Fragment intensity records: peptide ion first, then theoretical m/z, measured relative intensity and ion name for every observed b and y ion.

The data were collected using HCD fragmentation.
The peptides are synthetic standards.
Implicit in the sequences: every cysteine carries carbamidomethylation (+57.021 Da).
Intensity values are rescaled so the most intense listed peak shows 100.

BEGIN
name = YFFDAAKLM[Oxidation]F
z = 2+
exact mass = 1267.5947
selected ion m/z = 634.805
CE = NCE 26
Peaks
m/z:166.0863 | h:5 | label:y1; m/z:311.1390 | h:58 | label:b2; m/z:313.1216 | h:5 | label:y2; m/z:426.2057 | h:4 | label:y3; m/z:458.2074 | h:5 | label:b3;
m/z:479.7388 | h:6 | label:y8(2+); m/z:552.2651 | h:5 | label:b9(2+); m/z:553.2729 | h:4 | label:y9(2+); m/z:554.3007 | h:10 | label:y4; m/z:573.2344 | h:6 | label:b4;
m/z:625.3378 | h:17 | label:y5; m/z:644.2715 | h:3 | label:b5; m/z:696.3749 | h:22 | label:y6; m/z:715.3086 | h:2 | label:b6; m/z:811.4019 | h:40 | label:y7;
m/z:956.4876 | h:5 | label:b8; m/z:958.4703 | h:100 | label:y8; m/z:1103.5231 | h:4 | label:b9; m/z:1105.5387 | h:8 | label:y9
END

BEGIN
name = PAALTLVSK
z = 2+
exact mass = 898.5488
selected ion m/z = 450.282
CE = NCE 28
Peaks
m/z:147.1128 | h:28 | label:y1; m/z:169.0972 | h:55 | label:b2; m/z:234.1448 | h:39 | label:y2; m/z:240.1343 | h:36 | label:b3; m/z:333.2133 | h:13 | label:y3;
m/z:353.2183 | h:12 | label:b4; m/z:446.2973 | h:11 | label:y4; m/z:454.2660 | h:8 | label:b5; m/z:547.3450 | h:20 | label:y5; m/z:567.3501 | h:18 | label:b6;
m/z:660.4291 | h:20 | label:y6; m/z:731.4662 | h:100 | label:y7; m/z:802.5033 | h:88 | label:y8
END

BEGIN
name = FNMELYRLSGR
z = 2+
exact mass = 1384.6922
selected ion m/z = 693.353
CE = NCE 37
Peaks
m/z:175.1190 | h:32 | label:y1; m/z:232.1404 | h:9 | label:y2; m/z:262.1186 | h:100 | label:b2; m/z:294.6824 | h:2 | label:y5(2+); m/z:319.1725 | h:16 | label:y3;
m/z:376.2141 | h:4 | label:y6(2+); m/z:393.1591 | h:16 | label:b3; m/z:432.2565 | h:28 | label:y4; m/z:432.7561 | h:32 | label:y7(2+); m/z:497.2774 | h:5 | label:y8(2+);
m/z:522.2017 | h:10 | label:b4; m/z:562.7977 | h:13 | label:y9(2+); m/z:588.3576 | h:2 | label:y5; m/z:619.8192 | h:20 | label:y10(2+); m/z:635.2858 | h:3 | label:b5;
m/z:751.4210 | h:4 | label:y6; m/z:864.5050 | h:3 | label:y7; m/z:954.4502 | h:7 | label:b7; m/z:993.5476 | h:3 | label:y8; m/z:1067.5343 | h:2 | label:b8;
m/z:1124.5881 | h:3 | label:y9; m/z:1154.5663 | h:2 | label:b9; m/z:1211.5878 | h:5 | label:b10
END

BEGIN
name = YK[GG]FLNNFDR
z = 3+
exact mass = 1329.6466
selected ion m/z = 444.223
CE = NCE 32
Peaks
m/z:136.0744 | h:100 | label:Imm-Y; m/z:175.1190 | h:86 | label:y1; m/z:219.1108 | h:5 | label:y3(2+); m/z:276.1323 | h:3 | label:y4(2+); m/z:290.1459 | h:78 | label:y2;
m/z:406.2085 | h:19 | label:b2; m/z:437.2143 | h:87 | label:y3; m/z:551.2573 | h:69 | label:y4; m/z:553.2769 | h:37 | label:b3; m/z:665.3002 | h:37 | label:y5;
m/z:666.3610 | h:15 | label:b4; m/z:778.3842 | h:4 | label:y6; m/z:780.4039 | h:8 | label:b5; m/z:925.4526 | h:7 | label:y7
END

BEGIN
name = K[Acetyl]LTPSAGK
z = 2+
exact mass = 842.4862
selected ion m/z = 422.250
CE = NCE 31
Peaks
m/z:147.1128 | h:8 | label:y1; m/z:204.1343 | h:20 | label:y2; m/z:275.1714 | h:21 | label:y3; m/z:284.1969 | h:41 | label:b2; m/z:362.2034 | h:20 | label:y4;
m/z:385.2445 | h:29 | label:b3; m/z:459.2562 | h:83 | label:y5; m/z:560.3038 | h:100 | label:y6; m/z:673.3879 | h:27 | label:y7
END

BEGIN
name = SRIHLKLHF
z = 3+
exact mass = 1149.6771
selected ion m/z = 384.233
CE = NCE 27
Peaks
m/z:166.0863 | h:69 | label:y1; m/z:244.1404 | h:10 | label:b2; m/z:247.6453 | h:33 | label:b4(2+); m/z:272.6657 | h:2 | label:y4(2+); m/z:303.1452 | h:30 | label:y2;
m/z:304.1874 | h:6 | label:b5(2+); m/z:329.2078 | h:93 | label:y5(2+); m/z:357.2245 | h:9 | label:b3; m/z:368.2348 | h:9 | label:b6(2+); m/z:397.7372 | h:5 | label:y6(2+);
m/z:416.2292 | h:14 | label:y3; m/z:424.7769 | h:7 | label:b7(2+); m/z:454.2793 | h:2 | label:y7(2+); m/z:493.3063 | h:100 | label:b8(2+); m/z:494.2834 | h:83 | label:b4;
m/z:544.3242 | h:27 | label:y4; m/z:607.3674 | h:10 | label:b5; m/z:657.4083 | h:16 | label:y5; m/z:735.4624 | h:7 | label:b6; m/z:848.5465 | h:10 | label:b7
END

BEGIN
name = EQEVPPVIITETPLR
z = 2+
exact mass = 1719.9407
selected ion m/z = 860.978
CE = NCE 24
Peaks
m/z:258.1085 | h:7 | label:b2; m/z:385.2558 | h:2 | label:y3; m/z:387.1510 | h:23 | label:b3; m/z:486.2195 | h:17 | label:b4; m/z:486.3035 | h:2 | label:y4;
m/z:583.2722 | h:1 | label:b5; m/z:618.3715 | h:100 | label:y11(2+); m/z:667.9058 | h:2 | label:y12(2+); m/z:716.3937 | h:4 | label:y6; m/z:779.3934 | h:1 | label:b7;
m/z:829.4778 | h:4 | label:y7; m/z:892.4775 | h:1 | label:b8; m/z:942.5618 | h:5 | label:y8; m/z:1138.6830 | h:5 | label:y10; m/z:1235.7358 | h:90 | label:y11;
m/z:1334.8042 | h:4 | label:y12; m/z:1463.8468 | h:4 | label:y13
END

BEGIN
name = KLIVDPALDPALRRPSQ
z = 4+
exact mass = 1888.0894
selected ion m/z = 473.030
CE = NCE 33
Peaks
m/z:147.0764 | h:4 | label:y1; m/z:242.1863 | h:2 | label:b2; m/z:333.7129 | h:3 | label:b6(2+); m/z:355.2704 | h:7 | label:b3; m/z:440.9176 | h:10 | label:y12(3+);
m/z:454.3388 | h:7 | label:b4; m/z:462.7723 | h:100 | label:y8(2+); m/z:520.2858 | h:11 | label:y9(2+); m/z:569.3657 | h:29 | label:b5; m/z:576.8278 | h:39 | label:y10(2+);
m/z:612.3464 | h:19 | label:y11(2+); m/z:660.8727 | h:14 | label:y12(2+); m/z:666.4185 | h:2 | label:b6; m/z:737.4556 | h:4 | label:b7
END

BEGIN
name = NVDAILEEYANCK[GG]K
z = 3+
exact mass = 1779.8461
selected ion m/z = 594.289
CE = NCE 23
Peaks
m/z:147.1128 | h:3 | label:y1; m/z:214.1186 | h:18 | label:b2; m/z:329.1456 | h:12 | label:b3; m/z:332.1658 | h:2 | label:y4(2+); m/z:367.6843 | h:3 | label:y5(2+);
m/z:389.2507 | h:2 | label:y2; m/z:400.1827 | h:10 | label:b4; m/z:449.2160 | h:7 | label:y6(2+); m/z:513.2667 | h:5 | label:b5; m/z:513.7373 | h:3 | label:y7(2+);
m/z:549.2814 | h:6 | label:y3; m/z:578.2586 | h:7 | label:y8(2+); m/z:626.3508 | h:3 | label:b6; m/z:634.8006 | h:28 | label:y9(2+); m/z:663.3243 | h:22 | label:y4;
m/z:691.3427 | h:22 | label:y10(2+); m/z:726.8612 | h:25 | label:y11(2+); m/z:734.3614 | h:18 | label:y5; m/z:755.3934 | h:5 | label:b7; m/z:784.3747 | h:100 | label:y12(2+);
m/z:833.9089 | h:17 | label:y13(2+); m/z:884.4360 | h:9 | label:b8; m/z:897.4247 | h:11 | label:y6; m/z:1026.4673 | h:6 | label:y7; m/z:1047.4993 | h:2 | label:b9;
m/z:1155.5099 | h:7 | label:y8; m/z:1268.5940 | h:3 | label:y9
END

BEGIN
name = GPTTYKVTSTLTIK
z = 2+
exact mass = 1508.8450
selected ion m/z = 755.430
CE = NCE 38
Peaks
m/z:147.1128 | h:100 | label:y1; m/z:155.0815 | h:58 | label:b2; m/z:256.1292 | h:35 | label:b3; m/z:260.1969 | h:51 | label:y2; m/z:357.1768 | h:16 | label:b4;
m/z:361.2445 | h:44 | label:y3; m/z:468.2453 | h:14 | label:b9(2+); m/z:474.3286 | h:11 | label:y4; m/z:495.8133 | h:4 | label:y9(2+); m/z:520.2402 | h:10 | label:b5;
m/z:625.8350 | h:3 | label:b12(2+); m/z:627.8688 | h:4 | label:y11(2+); m/z:648.3351 | h:11 | label:b6; m/z:662.4083 | h:17 | label:y6; m/z:726.9191 | h:3 | label:y13(2+);
m/z:747.4036 | h:23 | label:b7; m/z:763.4560 | h:35 | label:y7; m/z:848.4512 | h:13 | label:b8; m/z:862.5244 | h:41 | label:y8; m/z:935.4833 | h:5 | label:b9;
m/z:990.6194 | h:31 | label:y9; m/z:1036.5310 | h:14 | label:b10; m/z:1149.6150 | h:7 | label:b11; m/z:1153.6827 | h:17 | label:y10; m/z:1250.6627 | h:6 | label:b12;
m/z:1254.7303 | h:6 | label:y11; m/z:1355.7781 | h:5 | label:y12
END

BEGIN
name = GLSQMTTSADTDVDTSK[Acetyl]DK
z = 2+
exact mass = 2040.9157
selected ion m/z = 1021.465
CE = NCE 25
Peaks
m/z:171.1128 | h:7 | label:b2; m/z:262.1397 | h:12 | label:y2; m/z:386.2034 | h:15 | label:b4; m/z:432.2453 | h:9 | label:y3; m/z:517.2439 | h:25 | label:b5;
m/z:618.2916 | h:39 | label:b6; m/z:620.3250 | h:35 | label:y5; m/z:719.3392 | h:13 | label:b7; m/z:735.3519 | h:56 | label:y6; m/z:806.3713 | h:11 | label:b8;
m/z:834.4203 | h:16 | label:y7; m/z:877.4084 | h:14 | label:b9; m/z:936.4124 | h:17 | label:y17(2+); m/z:949.4473 | h:14 | label:y8; m/z:1050.4950 | h:53 | label:y9;
m/z:1165.5219 | h:82 | label:y10; m/z:1236.5590 | h:83 | label:y11; m/z:1323.5911 | h:100 | label:y12; m/z:1424.6387 | h:75 | label:y13; m/z:1525.6864 | h:86 | label:y14;
m/z:1656.7269 | h:16 | label:y15
END

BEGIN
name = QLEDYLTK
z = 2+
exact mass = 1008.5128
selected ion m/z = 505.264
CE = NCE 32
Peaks
m/z:147.1128 | h:50 | label:y1; m/z:242.1499 | h:7 | label:b2; m/z:248.1605 | h:100 | label:y2; m/z:361.2445 | h:32 | label:y3; m/z:524.3079 | h:40 | label:y4;
m/z:639.3348 | h:51 | label:y5; m/z:762.3668 | h:1 | label:b6; m/z:768.3774 | h:76 | label:y6; m/z:863.4146 | h:2 | label:b7; m/z:881.4615 | h:11 | label:y7
END

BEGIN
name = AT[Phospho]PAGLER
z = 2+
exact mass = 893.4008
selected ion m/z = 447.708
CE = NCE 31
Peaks
m/z:175.1190 | h:12 | label:y1; m/z:253.0584 | h:10 | label:b2; m/z:304.1616 | h:5 | label:y2; m/z:321.6821 | h:68 | label:y6(2+); m/z:417.2456 | h:6 | label:y3;
m/z:474.2671 | h:65 | label:y4; m/z:545.3042 | h:100 | label:y5; m/z:642.3569 | h:87 | label:y6
END

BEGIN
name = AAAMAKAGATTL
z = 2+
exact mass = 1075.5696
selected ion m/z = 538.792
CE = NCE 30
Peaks
m/z:132.1019 | h:44 | label:y1; m/z:143.0815 | h:92 | label:b2; m/z:214.1186 | h:100 | label:b3; m/z:233.1496 | h:71 | label:y2; m/z:308.1678 | h:10 | label:b7(2+);
m/z:345.1591 | h:25 | label:b4; m/z:416.1962 | h:11 | label:b5; m/z:432.2364 | h:8 | label:y9(2+); m/z:661.3879 | h:36 | label:y7; m/z:672.3497 | h:13 | label:b8;
m/z:732.4250 | h:85 | label:y8; m/z:743.3868 | h:14 | label:b9; m/z:844.4346 | h:28 | label:b10; m/z:863.4655 | h:60 | label:y9; m/z:934.5026 | h:51 | label:y10;
m/z:945.4822 | h:13 | label:b11
END